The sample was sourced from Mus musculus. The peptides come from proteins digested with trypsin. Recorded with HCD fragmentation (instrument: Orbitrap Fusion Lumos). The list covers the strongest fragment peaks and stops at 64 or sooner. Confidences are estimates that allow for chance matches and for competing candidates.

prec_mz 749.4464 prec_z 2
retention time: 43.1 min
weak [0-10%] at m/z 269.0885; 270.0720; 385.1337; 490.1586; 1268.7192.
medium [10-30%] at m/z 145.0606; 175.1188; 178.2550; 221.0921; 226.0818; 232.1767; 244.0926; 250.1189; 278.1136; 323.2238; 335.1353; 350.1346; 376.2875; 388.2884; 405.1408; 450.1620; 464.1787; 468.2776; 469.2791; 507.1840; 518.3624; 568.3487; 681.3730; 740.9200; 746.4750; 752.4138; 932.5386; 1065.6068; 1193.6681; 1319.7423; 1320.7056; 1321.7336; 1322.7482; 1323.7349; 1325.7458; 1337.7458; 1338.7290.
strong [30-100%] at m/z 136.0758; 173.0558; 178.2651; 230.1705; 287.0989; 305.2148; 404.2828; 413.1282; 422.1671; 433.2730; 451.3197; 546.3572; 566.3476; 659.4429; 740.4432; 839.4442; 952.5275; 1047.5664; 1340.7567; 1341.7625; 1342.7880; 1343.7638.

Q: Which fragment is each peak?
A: {"y1 +K(tmtpro)": 451.3197, "y2 +D": 566.3476, "y3 +D": 681.3730, "y4 +A": 752.4138, "y5 +S": 839.4442, "y6 +L": 952.5275, "y7 +I": 1065.6068, "b1 +(tmtpro)-Q": 433.2730, "b2 +I": 546.3572, "b3 +L": 659.4429, "b4 +S": 746.4750, "b6 +AD": 932.5386, "b7 +D": 1047.5664, "a2": 518.3624, "precursor-H2O++": 740.4432, "intact tag": 305.2148}

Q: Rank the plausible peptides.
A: (tmtpro)-QILSADDK(tmtpro)
Confidence: 0.99

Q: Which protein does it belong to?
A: Serine-threonine kinase receptor-associated protein (Strap, Q9Z1Z2), residues 157 to 164.

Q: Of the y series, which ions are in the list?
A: y1, y2, y3, y4, y5, y6 and y7.